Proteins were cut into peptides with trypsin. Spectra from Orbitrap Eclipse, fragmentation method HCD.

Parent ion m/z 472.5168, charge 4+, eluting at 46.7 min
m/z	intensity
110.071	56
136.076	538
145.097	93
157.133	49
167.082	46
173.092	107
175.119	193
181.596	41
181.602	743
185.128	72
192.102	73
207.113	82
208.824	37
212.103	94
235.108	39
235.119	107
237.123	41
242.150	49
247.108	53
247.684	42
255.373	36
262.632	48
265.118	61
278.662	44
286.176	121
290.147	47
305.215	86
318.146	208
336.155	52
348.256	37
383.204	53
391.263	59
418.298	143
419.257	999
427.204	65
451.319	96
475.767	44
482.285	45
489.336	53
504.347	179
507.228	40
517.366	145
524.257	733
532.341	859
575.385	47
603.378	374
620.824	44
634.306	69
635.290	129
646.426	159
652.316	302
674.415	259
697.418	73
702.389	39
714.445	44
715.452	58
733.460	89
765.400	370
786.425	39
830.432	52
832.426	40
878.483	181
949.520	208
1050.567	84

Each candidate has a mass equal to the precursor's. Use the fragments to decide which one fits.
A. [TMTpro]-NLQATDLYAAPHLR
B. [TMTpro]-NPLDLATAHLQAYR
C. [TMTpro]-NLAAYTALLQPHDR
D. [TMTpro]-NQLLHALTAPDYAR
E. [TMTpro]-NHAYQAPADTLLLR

C = [TMTpro]-NLAAYTALLQPHDR. Match counts for b and y ions: 3 for A, 2 for B, 15 for C, 3 for D and 3 for E.

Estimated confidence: confident
Peak annotations: {"419.257": "b1", "532.341": "b2", "524.257": "y4", "136.076": "imm. Y", "603.378": "b3", "765.400": "y6", "652.316": "y5", "674.415": "b4", "318.146": "y5-NH3++", "949.520": "y8", "175.119": "y1", "878.483": "y7", "504.347": "a2", "635.290": "y5-NH3", "286.176": "int(TAL)", "173.092": "int(TA)", "235.119": "int(PH)", "145.097": "int(TA-CO)", "305.215": "intact tag", "1050.567": "y9", "207.113": "int(AY-CO)", "185.128": "int(LA)", "634.306": "y5-H2O", "427.204": "y3", "265.118": "int(YT)", "391.263": "a1", "110.071": "imm. H", "383.204": "y6++", "247.108": "int(YT-H2O)", "336.155": "int(AYT)", "157.133": "int(LA-CO)", "242.150": "int(LQ)", "262.632": "y4++", "575.385": "a3", "290.147": "y2", "237.123": "int(YT-CO)", "507.228": "y4-NH3", "235.108": "int(AY)"}